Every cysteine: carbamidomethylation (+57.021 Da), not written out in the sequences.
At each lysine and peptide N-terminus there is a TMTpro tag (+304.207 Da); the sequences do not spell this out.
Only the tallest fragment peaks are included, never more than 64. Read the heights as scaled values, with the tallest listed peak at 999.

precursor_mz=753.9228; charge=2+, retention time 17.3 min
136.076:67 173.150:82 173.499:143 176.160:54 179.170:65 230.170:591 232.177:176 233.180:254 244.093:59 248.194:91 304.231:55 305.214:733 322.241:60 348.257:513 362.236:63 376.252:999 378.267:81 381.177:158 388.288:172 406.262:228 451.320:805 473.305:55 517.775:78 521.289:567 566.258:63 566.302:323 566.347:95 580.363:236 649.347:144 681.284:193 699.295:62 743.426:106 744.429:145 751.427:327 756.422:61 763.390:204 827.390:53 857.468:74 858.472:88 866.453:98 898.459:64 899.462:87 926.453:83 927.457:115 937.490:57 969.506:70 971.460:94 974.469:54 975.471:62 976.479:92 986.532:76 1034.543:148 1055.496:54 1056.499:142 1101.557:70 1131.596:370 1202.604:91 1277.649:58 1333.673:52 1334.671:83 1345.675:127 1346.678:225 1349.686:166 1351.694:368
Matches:
* APPADGQDK [99%]
Modifications: only the fixed ones
Monoisotopic mass: 1505.8335 Da
Mass error: -1.6 ppm
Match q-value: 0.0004
Order not shown by the fragments: G6-Q7
Fragment ions: internal-ADG at 244.09, intact tag at 305.21, a1 at 348.26, b1 at 376.25, internal-PPAD at 381.18, y1 at 451.32, b2 at 473.31, y7(2+) at 517.78, internal-PPADGQ at 566.26, y8(2+) at 566.30, y2 at 566.35, y4 at 751.43, b5 at 756.42, y5 at 866.45, y6 at 937.49, y7 at 1034.54, y8 at 1131.60
Apparently also in the isolation window: TDQNYEK/2 at m/z 753.41, with b2 at 521.29, y2 at 580.36, b3 at 649.35, y3 at 743.43, b4 at 763.39, y4 at 857.47, b5 at 926.45, b6 at 1055.50

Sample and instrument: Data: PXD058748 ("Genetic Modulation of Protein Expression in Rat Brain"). The sample derives from Rattus norvegicus. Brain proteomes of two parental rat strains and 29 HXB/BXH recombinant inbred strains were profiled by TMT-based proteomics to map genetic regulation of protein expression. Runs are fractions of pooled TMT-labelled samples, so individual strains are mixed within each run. Sample details: material: whole brain. Digestion: trypsin. Acquired on Orbitrap Fusion with HCD.